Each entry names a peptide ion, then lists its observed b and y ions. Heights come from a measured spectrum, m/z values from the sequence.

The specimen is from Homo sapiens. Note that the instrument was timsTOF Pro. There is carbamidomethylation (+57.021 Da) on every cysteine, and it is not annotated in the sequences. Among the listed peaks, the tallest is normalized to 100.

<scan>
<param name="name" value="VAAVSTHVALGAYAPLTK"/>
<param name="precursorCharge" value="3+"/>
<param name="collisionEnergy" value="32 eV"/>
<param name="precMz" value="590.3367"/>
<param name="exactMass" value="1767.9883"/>
<peak_mz>242.150 361.245 458.297 529.334 620.856 666.357 763.435 764.430 799.949 820.456 836.462 1004.578 1006.568 1341.753</peak_mz>
<height>87 52 31 87 100 93 25 39 98 64 51 58 46 84</height>
<ann>"b3" "y3" "y4" "y5" "y12^2+" "b7" "y7" "y15^2+" "y16^2+" "y8" "b9" "y10" "b11" "y13"</ann>
</scan>

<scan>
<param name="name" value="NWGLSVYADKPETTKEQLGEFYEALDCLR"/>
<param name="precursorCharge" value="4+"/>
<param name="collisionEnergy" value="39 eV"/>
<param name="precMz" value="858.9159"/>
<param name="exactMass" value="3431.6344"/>
<peak_mz>301.130 358.151 448.234 471.235 520.247 558.267 563.261 657.336 658.303 676.345 747.382 876.424 1006.463 1039.488 1134.558 1343.637 1360.653</peak_mz>
<height>40 52 37 73 99 77 67 98 93 100 60 45 67 40 60 77 48</height>
<ann>"b2" "b3" "y3" "b4" "y8^2+" "b5" "y4" "b6" "y10^2+" "y5" "y6" "y7" "b9" "y8" "b10" "b23^2+" "b12"</ann>
</scan>

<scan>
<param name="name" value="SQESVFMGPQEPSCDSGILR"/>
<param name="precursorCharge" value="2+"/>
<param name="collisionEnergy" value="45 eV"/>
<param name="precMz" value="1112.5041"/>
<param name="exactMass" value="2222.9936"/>
<peak_mz>432.173 545.341 660.367 678.309 809.350 866.371 1004.483 1091.483 1133.526 1358.637 1415.658 1546.699 1564.641 1693.767</peak_mz>
<height>44 36 84 100 75 84 61 54 57 6 32 7 56 16</height>
<ann>"b4" "y5" "y6" "b6" "b7" "b8" "y9" "b10" "y10" "y12" "y13" "y14" "b14" "y15"</ann>
</scan>

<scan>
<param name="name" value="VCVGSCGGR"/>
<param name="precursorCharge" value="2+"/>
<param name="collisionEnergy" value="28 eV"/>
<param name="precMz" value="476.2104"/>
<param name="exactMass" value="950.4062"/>
<peak_mz>260.106 536.225 593.246 692.314 852.345</peak_mz>
<height>47 29 12 49 100</height>
<ann>"b2" "y5" "y6" "y7" "y8"</ann>
</scan>

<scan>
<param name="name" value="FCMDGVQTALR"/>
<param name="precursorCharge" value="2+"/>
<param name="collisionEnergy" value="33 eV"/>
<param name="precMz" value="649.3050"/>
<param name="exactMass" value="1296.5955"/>
<peak_mz>308.106 460.288 588.346 744.436 859.463 990.504 1150.534</peak_mz>
<height>21 100 62 46 81 88 25</height>
<ann>"b2" "y4" "y5" "y7" "y8" "y9" "y10"</ann>
</scan>